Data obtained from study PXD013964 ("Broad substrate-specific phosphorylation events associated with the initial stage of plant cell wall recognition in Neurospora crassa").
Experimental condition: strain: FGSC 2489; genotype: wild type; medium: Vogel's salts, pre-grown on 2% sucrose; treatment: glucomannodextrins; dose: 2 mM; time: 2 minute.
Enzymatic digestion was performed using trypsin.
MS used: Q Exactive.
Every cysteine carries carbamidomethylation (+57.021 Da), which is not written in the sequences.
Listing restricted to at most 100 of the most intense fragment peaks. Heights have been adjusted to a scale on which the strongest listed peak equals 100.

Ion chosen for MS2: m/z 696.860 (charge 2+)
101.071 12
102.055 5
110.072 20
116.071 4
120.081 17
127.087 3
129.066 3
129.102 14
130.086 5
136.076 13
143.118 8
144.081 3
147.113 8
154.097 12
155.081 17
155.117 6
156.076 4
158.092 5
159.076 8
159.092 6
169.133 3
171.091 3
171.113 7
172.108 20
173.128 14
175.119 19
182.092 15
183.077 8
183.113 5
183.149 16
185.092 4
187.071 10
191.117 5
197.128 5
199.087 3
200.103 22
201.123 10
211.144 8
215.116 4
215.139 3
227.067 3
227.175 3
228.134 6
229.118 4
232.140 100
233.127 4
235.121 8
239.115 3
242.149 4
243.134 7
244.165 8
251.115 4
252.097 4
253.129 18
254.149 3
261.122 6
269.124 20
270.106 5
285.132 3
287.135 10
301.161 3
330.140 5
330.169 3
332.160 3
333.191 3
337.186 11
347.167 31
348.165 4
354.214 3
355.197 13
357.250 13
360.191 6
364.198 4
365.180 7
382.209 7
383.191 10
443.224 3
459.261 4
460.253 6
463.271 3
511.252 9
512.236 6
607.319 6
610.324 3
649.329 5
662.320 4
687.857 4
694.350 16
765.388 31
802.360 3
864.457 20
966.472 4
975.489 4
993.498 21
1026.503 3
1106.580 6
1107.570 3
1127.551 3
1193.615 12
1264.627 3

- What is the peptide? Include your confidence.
  QASIEVASFIN[Deamidated]GR (prob. 99%)

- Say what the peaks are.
  - 175.119: y1
- 232.140: y2
- 347.167: y3
- 460.253: y4
- 607.319: y5
- 694.350: y6
- 765.388: y7
- 864.457: y8
- 993.498: y9
- 1106.580: y10
- 1193.615: y11
- 200.103: b2
- 287.135: b3
- 158.092: y1-NH3
- 215.116: y2-NH3
- 330.140: y3-NH3
- 443.224: y4-NH3
- 975.489: y9-H2O
- 182.092: b2-H2O
- 183.077: b2-NH3
- 269.124: b3-H2O
- 270.106: b3-NH3
- 382.209: b4-H2O
- 511.252: b5-H2O
- 512.236: b5-NH3
- 610.324: b6-H2O
- 101.071: a1
- 172.108: a2
- 687.857: p-H2O++
- 143.118: int. VA-CO
- 159.076: int. AS
- 171.113: int. VA
- 173.128: int. SI-CO
- 183.113: int. SI-H2O
- 201.123: int. SI
- 215.139: int. IE-CO
- 229.118: int. EV
- 243.134: int. IE
- 102.055: immonium E
- 120.081: immonium F

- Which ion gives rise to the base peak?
  The ion y2 accounts for m/z 232.140: the last 2 residues (GR), charge 1+.

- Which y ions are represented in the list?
  y1, y2, y3, y4, y5, y6, y7, y8, y9, y10 and y11.

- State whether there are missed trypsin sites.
  None.

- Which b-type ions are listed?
  b2 and b3.